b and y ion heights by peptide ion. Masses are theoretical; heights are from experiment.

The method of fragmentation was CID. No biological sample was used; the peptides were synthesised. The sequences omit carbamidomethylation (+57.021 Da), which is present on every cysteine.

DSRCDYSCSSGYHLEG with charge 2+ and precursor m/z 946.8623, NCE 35
359.167 10 b3
455.225 110 y4
519.198 70 b4
618.288 30 y5
630.253 20 y11++
634.225 240 b5
675.310 50 y6
687.767 40 y12++
719.754 30 b12++
762.342 70 y7
788.283 999 b13++
797.288 130 b6
844.825 739 b14++
845.833 80 y14++
849.374 90 y8
884.320 60 b7
889.349 889 y15++
909.346 779 b15++
1009.404 60 y9
1044.351 80 b8
1096.436 90 y10
1131.383 70 b9
1218.415 70 b10
1259.500 190 y11
1275.437 90 b11
1374.527 10 y12
1438.500 460 b12
1534.557 30 y13
1575.559 40 b13

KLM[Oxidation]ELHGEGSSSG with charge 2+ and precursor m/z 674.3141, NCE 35
242.186 20 b2
250.103 30 y3
337.135 20 y4
359.144 20 y8++
384.707 30 b6++
389.222 30 b3
394.157 70 y5
413.218 30 b7++
477.739 110 b8++
480.207 20 y10++
506.250 190 b9++
518.264 110 b4
523.199 60 y6
549.766 390 b10++
553.725 30 y11++
580.221 400 y7
593.282 420 b11++
610.267 160 y12++
631.348 220 b5
636.798 999 b12++
717.280 350 y8
768.407 519 b6
825.429 80 b7
830.364 130 y9
954.471 240 b8
959.406 160 y10
1011.493 70 b9
1098.525 60 b10
1106.442 100 y11
1185.557 10 b11
1219.526 110 y12

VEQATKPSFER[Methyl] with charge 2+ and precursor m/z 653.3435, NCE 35
189.135 90 y1
229.118 110 b2
318.177 30 y2
325.169 10 y5++
329.182 30 b6++
357.177 250 b3
389.216 30 y6++
421.224 20 b8++
428.214 160 b4
439.740 50 y7++
465.246 40 y3
475.259 110 y8++
494.759 60 b9++
529.262 270 b5
539.288 999 y9++
552.278 100 y4
559.280 50 b10++
603.809 250 y10++
649.330 410 y5
754.409 30 b7
777.425 509 y6
841.441 20 b8
878.473 649 y7
949.510 430 y8
988.510 30 b9
1077.569 130 y9
1117.552 240 b10

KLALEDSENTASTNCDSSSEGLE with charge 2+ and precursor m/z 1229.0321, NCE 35
426.307 20 b4
447.209 20 y4
534.241 40 y5
555.350 60 b5
621.273 40 y6
630.309 20 b12++
670.377 110 b6
708.305 60 y7
757.409 30 b7
817.870 20 b15++
823.332 40 y8
875.383 20 b16++
886.452 180 b8
962.415 20 b18++
983.362 140 y9
1000.495 210 b9
1005.931 20 b19++
1070.453 120 b20++
1097.405 220 y10
1098.964 170 b21++
1101.542 330 b10
1155.505 500 b22++
1172.579 999 b11
1198.453 280 y11
1259.611 270 b12
1285.485 410 y12
1356.522 170 y13
1360.659 260 b13
1457.570 130 y14
1474.702 170 b14
1571.613 90 y15
1634.733 80 b15
1700.655 20 y16
1749.760 100 b16
1787.687 60 y17
1836.792 70 b17
1902.714 30 y18
1923.824 60 b18

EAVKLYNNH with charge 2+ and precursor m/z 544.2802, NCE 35
156.077 60 y1
201.087 110 b2
214.629 20 b4++
270.120 110 y2
271.171 50 b5++
300.155 100 b3
330.659 20 y5++
384.163 180 y3
394.706 270 y6++
428.250 120 b4
444.240 280 y7++
466.745 30 b8++
479.759 210 y8++
547.226 100 y4
660.310 999 y5
704.398 120 b6
788.405 410 y6
818.441 50 b7
887.473 160 y7
932.484 190 b8
958.510 20 y8

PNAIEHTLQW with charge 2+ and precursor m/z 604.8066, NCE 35
205.097 130 y1
212.103 60 b2
283.140 80 b3
333.156 100 y2
382.190 30 b7++
396.224 40 b4
438.732 60 b8++
446.240 60 y3
499.259 10 y8++
502.762 999 b9++
525.267 60 b5
547.287 60 y4
662.326 130 b6
684.346 100 y5
763.373 40 b7
813.389 70 y6
876.457 250 b8
926.473 50 y7
997.510 70 y8
1004.516 360 b9
1111.553 30 y9

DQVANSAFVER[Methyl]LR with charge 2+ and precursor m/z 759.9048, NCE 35
244.093 40 b2
288.203 10 y2
343.161 30 b3
414.198 10 b4
458.320 50 y3
496.288 10 y8++
553.309 10 y9++
588.828 20 y10++
638.362 20 y11++
686.431 10 y5
702.391 999 y12++
833.499 20 y6
904.536 10 y7
1231.607 10 b11
1344.691 30 b12

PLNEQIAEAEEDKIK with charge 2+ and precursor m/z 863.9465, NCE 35
260.197 30 y2
325.187 110 b3
388.292 100 y3
454.230 140 b4
503.319 90 y4
573.306 20 y10++
582.288 220 b5
632.361 140 y5
637.335 30 y11++
695.372 220 b6
701.857 40 y12++
734.352 20 b13++
758.878 450 y13++
761.404 170 y6
766.409 110 b7
790.894 150 b14++
815.420 180 y14++
832.441 480 y7
895.452 130 b8
961.484 320 y8
966.489 80 b9
1032.521 999 y9
1095.532 80 b10
1145.605 430 y10
1224.574 70 b11
1273.663 220 y11
1339.601 160 b12
1402.706 100 y12
1467.696 90 b13
1516.749 80 y13
1580.780 60 b14

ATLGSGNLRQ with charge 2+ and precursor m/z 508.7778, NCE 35
147.076 20 y1
173.092 40 b2
286.176 30 b3
303.178 170 y2
337.683 10 y6++
343.198 80 b4
366.193 10 y7++
416.262 70 y3
422.735 999 y8++
430.230 70 b5
435.743 60 b9++
473.259 90 y9++
487.251 20 b6
530.305 60 y4
587.326 290 y5
601.294 20 b7
674.358 240 y6
714.378 80 b8
731.379 599 y7
844.464 140 y8
870.479 260 b9

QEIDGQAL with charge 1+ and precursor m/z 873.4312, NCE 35
371.193 171 b3
388.219 57 y4
486.219 257 b4
503.246 171 y5
543.241 200 b5
616.330 342 y6
671.299 599 b6
742.337 999 b7

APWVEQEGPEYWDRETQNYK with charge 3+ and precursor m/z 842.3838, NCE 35
310.176 20 y2
355.176 110 b3
424.219 20 y3
454.245 80 b4
469.738 70 y7++
583.287 60 b5
620.291 40 y9++
653.325 30 y5
701.823 50 y10++
711.346 50 b6
766.344 10 y11++
782.368 10 y6
814.871 170 y12++
897.410 30 b8
907.903 280 y14++
936.913 20 b15++
938.469 40 y7
971.932 300 y15++
1036.453 999 y16++
1085.987 699 y17++
1108.488 30 b18++
1123.505 20 b10
1179.027 549 y18++
1190.019 10 b19++
1402.639 10 y10
1587.675 10 b13

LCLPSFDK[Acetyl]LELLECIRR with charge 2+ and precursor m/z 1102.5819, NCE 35
484.259 30 b4
502.250 10 b8++
544.798 30 y8++
601.340 20 y9++
604.335 60 y4
679.855 10 b11++
686.392 999 y10++
718.359 20 b6
733.377 10 y5
736.397 30 b12++
743.906 50 y11++
800.918 20 b13++
817.440 50 y12++
833.386 70 b7
846.461 30 y6
860.956 10 y13++
909.483 340 y14++
937.476 60 b15++
959.545 130 y7
966.025 140 y15++
1003.492 40 b8
1046.040 100 y16++
1088.588 40 y8
1116.576 20 b9
1201.672 30 y9
1245.618 30 b10
1358.702 20 b11
1371.778 270 y10
1471.786 30 b12
1600.829 10 b13
1817.958 10 y14
1931.042 10 y15

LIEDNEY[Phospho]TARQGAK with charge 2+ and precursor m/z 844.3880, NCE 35
275.171 50 y3
356.218 40 b3
403.230 80 y4
471.245 70 b4
487.726 110 y8++
552.248 20 y9++
559.331 230 y5
585.288 80 b5
609.269 759 y10++
630.368 210 y6
643.277 30 b10++
666.783 659 y11++
707.306 40 b11++
714.330 250 b6
731.416 999 y7
735.817 90 b12++
771.335 100 b13++
787.846 320 y13++
957.360 120 b7
974.445 350 y8
1058.408 50 b8
1103.488 130 y9
1129.445 10 b9
1217.531 290 y10
1285.546 250 b10
1332.558 120 y11
1413.605 140 b11
1461.601 130 y12
1470.626 60 b12
1541.663 170 b13